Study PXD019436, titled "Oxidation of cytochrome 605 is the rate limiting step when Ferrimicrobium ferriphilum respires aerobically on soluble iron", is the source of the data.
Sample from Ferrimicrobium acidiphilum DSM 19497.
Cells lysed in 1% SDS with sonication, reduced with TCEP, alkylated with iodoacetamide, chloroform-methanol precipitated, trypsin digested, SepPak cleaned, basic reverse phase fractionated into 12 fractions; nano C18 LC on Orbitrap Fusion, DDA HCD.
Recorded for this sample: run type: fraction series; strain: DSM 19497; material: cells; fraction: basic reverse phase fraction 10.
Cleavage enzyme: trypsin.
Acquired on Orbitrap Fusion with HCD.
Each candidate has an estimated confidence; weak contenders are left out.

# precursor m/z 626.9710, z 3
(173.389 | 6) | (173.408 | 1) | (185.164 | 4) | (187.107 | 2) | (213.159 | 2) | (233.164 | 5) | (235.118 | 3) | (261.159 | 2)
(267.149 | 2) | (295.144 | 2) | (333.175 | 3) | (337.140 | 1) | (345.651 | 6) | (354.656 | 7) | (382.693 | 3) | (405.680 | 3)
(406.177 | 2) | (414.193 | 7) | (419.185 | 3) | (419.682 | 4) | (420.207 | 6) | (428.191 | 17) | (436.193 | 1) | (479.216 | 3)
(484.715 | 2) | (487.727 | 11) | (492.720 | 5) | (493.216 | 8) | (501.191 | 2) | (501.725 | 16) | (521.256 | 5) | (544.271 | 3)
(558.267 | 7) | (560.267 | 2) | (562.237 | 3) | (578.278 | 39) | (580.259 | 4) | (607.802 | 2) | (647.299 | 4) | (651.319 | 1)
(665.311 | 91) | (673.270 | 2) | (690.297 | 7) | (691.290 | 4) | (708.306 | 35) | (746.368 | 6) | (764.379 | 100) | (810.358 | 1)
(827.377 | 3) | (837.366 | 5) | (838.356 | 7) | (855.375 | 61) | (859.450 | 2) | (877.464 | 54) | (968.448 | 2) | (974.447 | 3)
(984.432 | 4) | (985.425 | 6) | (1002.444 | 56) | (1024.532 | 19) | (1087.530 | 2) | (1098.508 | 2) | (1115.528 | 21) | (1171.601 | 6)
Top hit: PHSNGSQFFIVSGTSGEK [good, 95%]; HPSNGSQFFIVSGTSGEK [speculative, 5%]
The order of two neighbouring residues is in doubt.
Chemical formula: C82H123N23O28; Theoretical neutral mass: 1877.8908 Da; Cleavages seen: 12 of 17; Source protein: Peptidyl-prolyl cis-trans isomerase (cypB, A0A0D8FTG1); Protein positions: 197-214; Protein's organism: Ferrimicrobium acidiphilum; Measured neutral mass: 1877.891 Da; Order taken from the database: P1-H2, S3-N4, S6-Q7, G16-K18
Peak identities (first sequence):
(173.389 | 6) (none) | (173.408 | 1) (none) | (185.164 | 4) (internal-IV-CO) | (187.107 | 2) (internal-VS) | (213.159 | 2) (internal-IV) | (233.164 | 5) (internal-FI-CO) | (235.118 | 3) (b2) | (261.159 | 2) (internal-FI)
(267.149 | 2) (internal-FF-CO) | (295.144 | 2) (internal-FF) | (333.175 | 3) (y3) | (337.140 | 1) (none) | (345.651 | 6) (b7-H2O²⁺) | (354.656 | 7) (b7²⁺) | (382.693 | 3) (y8²⁺) | (405.680 | 3) (none)
(406.177 | 2) (none) | (414.193 | 7) (none) | (419.185 | 3) (b8-H2O²⁺) | (419.682 | 4) (b8-NH3²⁺) | (420.207 | 6) (y4) | (428.191 | 17) (b8²⁺) | (436.193 | 1) (b4) | (479.216 | 3) (none)
(484.715 | 2) (none) | (487.727 | 11) (none) | (492.720 | 5) (b9-H2O²⁺) | (493.216 | 8) (b5) | (501.191 | 2) (none) | (501.725 | 16) (b9²⁺) | (521.256 | 5) (y5) | (544.271 | 3) (none)
(558.267 | 7) (b10²⁺) | (560.267 | 2) (y6-H2O) | (562.237 | 3) (b6-H2O) | (578.278 | 39) (y6) | (580.259 | 4) (none) | (607.802 | 2) (b11²⁺) | (647.299 | 4) (y7-H2O) | (651.319 | 1) (b12²⁺)
(665.311 | 91) (y7) | (673.270 | 2) (none) | (690.297 | 7) (b7-H2O) | (691.290 | 4) (none) | (708.306 | 35) (b7) | (746.368 | 6) (y8-H2O) | (764.379 | 100) (y8) | (810.358 | 1) (none)
(827.377 | 3) (a8) | (837.366 | 5) (b8-H2O) | (838.356 | 7) (b8-NH3) | (855.375 | 61) (b8) | (859.450 | 2) (y9-H2O) | (877.464 | 54) (y9) | (968.448 | 2) (none) | (974.447 | 3) (a9)
(984.432 | 4) (b9-H2O) | (985.425 | 6) (b9-NH3) | (1002.444 | 56) (b9) | (1024.532 | 19) (y10) | (1087.530 | 2) (a10) | (1098.508 | 2) (b10-NH3) | (1115.528 | 21) (b10) | (1171.601 | 6) (y11)